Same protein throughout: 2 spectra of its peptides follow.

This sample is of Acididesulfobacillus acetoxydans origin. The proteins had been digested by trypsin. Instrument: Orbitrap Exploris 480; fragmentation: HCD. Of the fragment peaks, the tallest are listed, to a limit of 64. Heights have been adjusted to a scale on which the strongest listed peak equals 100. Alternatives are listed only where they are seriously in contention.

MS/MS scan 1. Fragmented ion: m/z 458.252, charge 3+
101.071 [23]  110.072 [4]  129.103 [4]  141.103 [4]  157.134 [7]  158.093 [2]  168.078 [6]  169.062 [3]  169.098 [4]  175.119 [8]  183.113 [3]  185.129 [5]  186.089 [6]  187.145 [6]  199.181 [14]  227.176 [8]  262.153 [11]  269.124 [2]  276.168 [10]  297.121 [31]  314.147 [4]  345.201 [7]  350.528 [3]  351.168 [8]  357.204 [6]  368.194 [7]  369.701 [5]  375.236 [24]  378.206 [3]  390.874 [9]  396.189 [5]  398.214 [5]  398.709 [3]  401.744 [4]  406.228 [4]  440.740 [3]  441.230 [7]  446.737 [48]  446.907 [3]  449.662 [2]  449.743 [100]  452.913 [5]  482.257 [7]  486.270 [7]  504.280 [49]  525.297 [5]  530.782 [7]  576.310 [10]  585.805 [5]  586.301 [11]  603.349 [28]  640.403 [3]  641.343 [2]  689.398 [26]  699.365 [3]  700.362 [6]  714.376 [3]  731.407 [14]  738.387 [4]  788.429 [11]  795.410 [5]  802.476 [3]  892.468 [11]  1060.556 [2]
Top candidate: LAQPAPGPHEVTR, probability 0.99
Fragment annotation:
101.071 imm(Q)
110.072 imm(H)
157.134 a2
158.093 y1-NH3
175.119 y1
185.129 b2
276.168 y2
368.194 int AQPA
369.701 y6^2
375.236 y3
398.214 y7^2
446.737 y8^2
482.257 y9^2
486.270 y4-H2O
504.280 y4
530.782 y10^2
585.805 y11-H2O^2
586.301 y11-NH3^2
641.343 y5
738.387 y6
795.410 y7
892.468 y8
1060.556 y10
Probable co-eluting peptide: QGQVELSR, 2+, precursor 458.75. Ions: b2 186.089, y2 262.153, b3 314.147, y5 603.349, y6 731.407, y7 788.429

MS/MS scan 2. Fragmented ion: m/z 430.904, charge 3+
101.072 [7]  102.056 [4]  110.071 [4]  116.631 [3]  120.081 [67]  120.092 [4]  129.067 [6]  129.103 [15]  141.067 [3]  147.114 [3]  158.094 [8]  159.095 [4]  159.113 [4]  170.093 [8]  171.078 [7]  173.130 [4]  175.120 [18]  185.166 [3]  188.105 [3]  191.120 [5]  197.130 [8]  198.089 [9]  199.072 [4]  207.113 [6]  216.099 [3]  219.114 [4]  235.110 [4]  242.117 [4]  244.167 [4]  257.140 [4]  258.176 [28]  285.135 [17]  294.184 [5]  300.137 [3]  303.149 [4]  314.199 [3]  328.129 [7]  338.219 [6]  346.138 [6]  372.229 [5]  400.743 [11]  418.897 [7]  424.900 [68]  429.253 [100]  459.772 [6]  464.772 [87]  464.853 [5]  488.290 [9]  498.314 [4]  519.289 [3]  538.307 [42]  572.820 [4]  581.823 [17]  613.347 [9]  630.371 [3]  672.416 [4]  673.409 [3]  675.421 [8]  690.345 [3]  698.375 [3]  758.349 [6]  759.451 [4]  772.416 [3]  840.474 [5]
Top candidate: QSFAGGLDAIRR, probability 0.99
Fragment annotation:
101.072 a1
120.081 imm(F)
129.067 int AG
158.094 y1-NH3
175.120 y1
188.105 a2
191.120 int FA-CO
198.089 b2-H2O
199.072 b2-NH3
207.113 int SF-CO
216.099 b2
219.114 int FA
235.110 int SF
258.176 y4^2
346.138 b3-NH3
372.229 y6^2
400.743 y7^2
424.900 parent-H2O^3
429.253 y8^2
464.772 y9^2
498.314 y4-NH3
538.307 y10^2
572.820 y11-H2O^2
581.823 y11^2
613.347 y5-NH3
630.371 y5
758.349 b8-H2O
840.474 y8-NH3

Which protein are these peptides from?
Small acid-soluble spore protein, alpha/beta-type, conserved site (DEACI_0550, A0A8S0W237).

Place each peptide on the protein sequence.
LAQPAPGPHEVTR (338-350), QSFAGGLDAIRR (542-553).

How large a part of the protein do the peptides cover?
The sequence coverage is 25 of 663 residues, equal to 4%.